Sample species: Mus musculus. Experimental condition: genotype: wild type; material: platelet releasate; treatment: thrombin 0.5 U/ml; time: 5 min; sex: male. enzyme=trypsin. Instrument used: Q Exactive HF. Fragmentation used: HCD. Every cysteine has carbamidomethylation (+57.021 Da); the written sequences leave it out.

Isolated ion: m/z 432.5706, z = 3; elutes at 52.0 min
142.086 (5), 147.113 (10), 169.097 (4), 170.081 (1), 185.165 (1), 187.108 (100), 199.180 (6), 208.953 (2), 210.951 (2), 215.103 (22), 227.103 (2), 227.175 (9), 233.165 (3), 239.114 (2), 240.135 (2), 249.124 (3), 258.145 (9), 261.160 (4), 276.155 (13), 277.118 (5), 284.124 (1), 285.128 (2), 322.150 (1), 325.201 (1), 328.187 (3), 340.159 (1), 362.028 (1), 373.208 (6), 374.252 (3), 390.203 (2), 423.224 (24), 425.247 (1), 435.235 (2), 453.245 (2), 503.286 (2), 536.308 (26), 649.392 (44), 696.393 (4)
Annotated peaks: {"y(1) +K": 147.113, "y(2) +E": 276.155, "y(3) +P": 373.208, "y(3)²⁺": 187.108, "y(6) +E[-18.0106]VL": 696.393, "b(2) +HT": 239.114, "b(3) +T": 340.159, "b(4) +I": 453.245, "y(2)-H2O": 258.145, "b(3)-H2O": 322.150, "b(4)-H2O": 435.235, "a(4)": 425.247, "int PE": 227.103, "int IF-CO": 233.165, "int IF": 261.160}
Candidate sequences:
  HTTIFE[-18.0106]VLPEK (very likely, 85%)
Formula: C61H94N14O17
Error: -1.7 ppm
Explained intensity: 48%
Bond coverage: 7 of 10
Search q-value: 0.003